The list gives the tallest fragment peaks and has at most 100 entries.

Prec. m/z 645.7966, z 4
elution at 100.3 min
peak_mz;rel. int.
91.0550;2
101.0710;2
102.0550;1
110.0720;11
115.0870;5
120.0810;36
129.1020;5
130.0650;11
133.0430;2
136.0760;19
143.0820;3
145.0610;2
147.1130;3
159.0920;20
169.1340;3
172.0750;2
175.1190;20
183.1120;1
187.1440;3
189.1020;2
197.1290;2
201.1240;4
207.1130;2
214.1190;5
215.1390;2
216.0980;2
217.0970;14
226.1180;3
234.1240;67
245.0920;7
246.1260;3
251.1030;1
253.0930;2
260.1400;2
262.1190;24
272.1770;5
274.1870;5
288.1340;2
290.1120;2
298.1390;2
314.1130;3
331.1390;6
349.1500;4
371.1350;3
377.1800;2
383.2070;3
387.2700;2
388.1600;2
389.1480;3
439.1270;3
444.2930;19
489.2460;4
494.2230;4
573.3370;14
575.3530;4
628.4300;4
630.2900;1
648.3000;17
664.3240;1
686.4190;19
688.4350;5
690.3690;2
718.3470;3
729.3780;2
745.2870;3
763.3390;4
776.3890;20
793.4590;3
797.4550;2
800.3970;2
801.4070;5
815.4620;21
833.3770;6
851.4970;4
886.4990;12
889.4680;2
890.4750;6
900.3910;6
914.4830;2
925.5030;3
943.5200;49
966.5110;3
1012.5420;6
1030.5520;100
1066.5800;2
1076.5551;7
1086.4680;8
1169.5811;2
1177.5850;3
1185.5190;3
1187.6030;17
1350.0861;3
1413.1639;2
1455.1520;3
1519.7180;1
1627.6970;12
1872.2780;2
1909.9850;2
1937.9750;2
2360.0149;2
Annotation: 175.1190 (y1 +R), 763.3390 (y6), 900.3910 (y7 +H), 1086.4680 (y8 +W), 494.2230 (b4), 648.3000 (b6 +PG), 630.2900 (b6-18), 102.0550 (imm E), 110.0720 (imm H), 133.0430 (imm C(cam)), 136.0760 (imm Y), 159.0920 (imm W)
Top hit: KYSDPGPVYDC(+57.02)LVWHDGETWR [90%]
PTMs: carbamidomethylation on C11
Monoisotopic mass: 2579.1540 Da
Cleavages seen: 6 of 20
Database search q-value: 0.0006
Likely interfering peptide: NFSGAELEGLVR (2+), giving 262.1190 (b2), 274.1870 (y2), 349.1500 (b3), 387.2700 (y3), 444.2930 (y4), 573.3370 (y5), 686.4190 (y6), 815.4620 (y7), 886.4990 (y8), 943.5200 (y9), 1030.5520 (y10)

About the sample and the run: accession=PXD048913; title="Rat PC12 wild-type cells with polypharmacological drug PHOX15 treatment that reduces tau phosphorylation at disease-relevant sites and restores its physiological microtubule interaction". Species: Rattus norvegicus. Protein cleavage by trypsin. Mass spectrometer used: Q Exactive.